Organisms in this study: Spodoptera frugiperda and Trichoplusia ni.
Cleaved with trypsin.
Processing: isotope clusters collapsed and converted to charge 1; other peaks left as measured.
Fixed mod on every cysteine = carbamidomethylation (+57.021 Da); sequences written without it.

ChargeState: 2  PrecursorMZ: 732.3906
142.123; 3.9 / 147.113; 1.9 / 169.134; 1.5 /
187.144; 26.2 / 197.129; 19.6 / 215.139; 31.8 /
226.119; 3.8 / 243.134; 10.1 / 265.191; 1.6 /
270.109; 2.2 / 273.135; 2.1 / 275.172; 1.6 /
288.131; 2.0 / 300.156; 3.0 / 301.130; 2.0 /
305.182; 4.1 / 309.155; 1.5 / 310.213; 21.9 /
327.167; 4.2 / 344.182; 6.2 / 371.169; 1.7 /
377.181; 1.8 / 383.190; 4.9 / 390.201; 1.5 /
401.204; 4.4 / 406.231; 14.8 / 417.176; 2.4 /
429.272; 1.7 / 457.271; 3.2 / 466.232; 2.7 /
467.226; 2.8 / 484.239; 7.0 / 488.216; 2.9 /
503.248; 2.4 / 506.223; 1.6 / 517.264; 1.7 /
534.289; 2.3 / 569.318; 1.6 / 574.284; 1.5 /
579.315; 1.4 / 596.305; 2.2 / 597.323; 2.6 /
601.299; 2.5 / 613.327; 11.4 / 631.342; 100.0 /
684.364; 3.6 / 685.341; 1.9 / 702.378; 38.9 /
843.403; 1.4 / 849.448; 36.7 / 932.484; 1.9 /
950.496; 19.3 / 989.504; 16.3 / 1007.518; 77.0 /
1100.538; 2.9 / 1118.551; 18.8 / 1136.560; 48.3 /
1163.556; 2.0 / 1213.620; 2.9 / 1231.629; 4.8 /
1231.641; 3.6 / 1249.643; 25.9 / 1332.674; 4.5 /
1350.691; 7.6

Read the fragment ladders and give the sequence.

A precursor at m/z 732.3906 with charge 2+ means a neutral mass of 1462.767 Da.

We read the y series from the C-terminus, starting from water plus a proton (19.018):
y1 147.113: +128.095 = K
y3 305.182: +158.069 = possibly A + S, or G + T (order not shown)
y4 406.231: +101.049 = T
y5 534.289: +128.058 = Q
y6 631.342: +97.053 = P
y7 702.378: +71.036 = A
y8 849.448: +147.070 = F
y9 950.496: +101.048 = T
y10 1007.518: +57.022 = G
y11 1136.560: +129.042 = E
y12 1249.643: +113.083 = L/I
y13 1350.691: +101.048 = T
Spacing between the final y ion and MH+: 113.08 = L/I

b ladder from the N-terminus, baseline proton = 1.007:
b2 215.139: +214.132 = possibly L/I + T (order not shown)
b4 457.271: +242.132 = possibly E + L/I, or K + N (order not shown)

The steps fix LTLEGTFAPQT[158.069]K, where a mass stands for residues that they leave open. I and L are not distinguished.

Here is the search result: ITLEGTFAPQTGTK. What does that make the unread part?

158.069 = GT (calculated 158.069)
Calculated mass 1462.767 Da; observed 1462.767 Da.

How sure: firm
What each peak is:
y1 +K 147.11
y3 +GT 305.18
y4 +T 406.23
y5 +Q 534.29
y6 +P 631.34
y7 +A 702.38
y8 +F 849.45
y9 +T 950.50
y10 +G 1007.52
y11 +E 1136.56
y12 +L 1249.64
y13 +T 1350.69
b2 +IT 215.14
b4 +LE 457.27
y5-NH3 517.26
y6-H2O 613.33
y7-H2O 684.36
y9-H2O 932.48
y10-H2O 989.50
y11-H2O 1118.55
y12-H2O 1231.63
y13-H2O 1332.67
b2-H2O 197.13
b3-H2O 310.21
b6-H2O 597.32
a2 187.14
a4 429.27
int. PQ 226.12
int. LE 243.13
int. LEG 300.16
int. PQT-H2O 309.16
int. PQT 327.17
int. TLE 344.18
int. GTFA 377.18
int. TLEG 401.20